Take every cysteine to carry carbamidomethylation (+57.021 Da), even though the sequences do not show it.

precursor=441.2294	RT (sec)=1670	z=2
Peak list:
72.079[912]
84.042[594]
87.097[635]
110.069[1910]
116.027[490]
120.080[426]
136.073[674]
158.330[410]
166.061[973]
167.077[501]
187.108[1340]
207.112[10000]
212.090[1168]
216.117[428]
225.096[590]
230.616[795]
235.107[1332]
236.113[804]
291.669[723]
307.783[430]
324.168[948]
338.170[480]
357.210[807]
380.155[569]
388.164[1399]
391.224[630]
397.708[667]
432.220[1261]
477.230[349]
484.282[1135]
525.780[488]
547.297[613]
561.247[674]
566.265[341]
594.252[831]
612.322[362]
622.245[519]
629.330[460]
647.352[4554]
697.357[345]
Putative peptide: SFYSHIK
Posterior probability: 85%
Also possible: something else, 15%
Calculated monoisotopic mass: 880.4443 Da
Error: -0.1 ppm
Bonds covered: 3 of 6
Protein match: Large ribosomal subunit protein eL15 (rpl15A, I3R1Z8)
Organism: Haloferax mediterranei
Residues the ladder does not order: S4-K7
Peak assignments:
a2+	207.11
y5+	647.35
Imm-H	110.07
internal-YSH	388.16
b2+	235.11
parent-H2O++	432.22
y4+	484.28
y6++	397.71
internal-SH	225.10
b3-H2O+	380.16
y5-H2O+	629.33
Imm-F	120.08

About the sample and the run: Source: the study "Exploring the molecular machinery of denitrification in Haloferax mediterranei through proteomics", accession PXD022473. Organism of origin: Haloferax mediterranei ATCC 33500. The study characterises the membrane proteome of the haloarchaeon Haloferax mediterranei grown anaerobically with nitrate (denitrifying conditions). Membranes were solubilised with Triton X-100 into micelles, which were enriched for denitrification enzymes by two anion-exchange chromatography steps, and the crude extract and eluates were analysed by LC-MS/MS. Experimental condition: strain: R-4 (ATCC 33500); material: membrane fraction (detergent micelles); genotype: wild type; treatment: anaerobic with 50 mM nitrate (denitrifying); time: 6 days anaerobic incubation; medium: 20% salt water with 0.5% yeast extract; extract: Triton X-100 solubilised membrane proteins; method: reversed-phase peptide LC, positive ESI QTOF, Auto MS/MS. The enzyme used for digestion was trypsin. Peptide fragmentation: CID.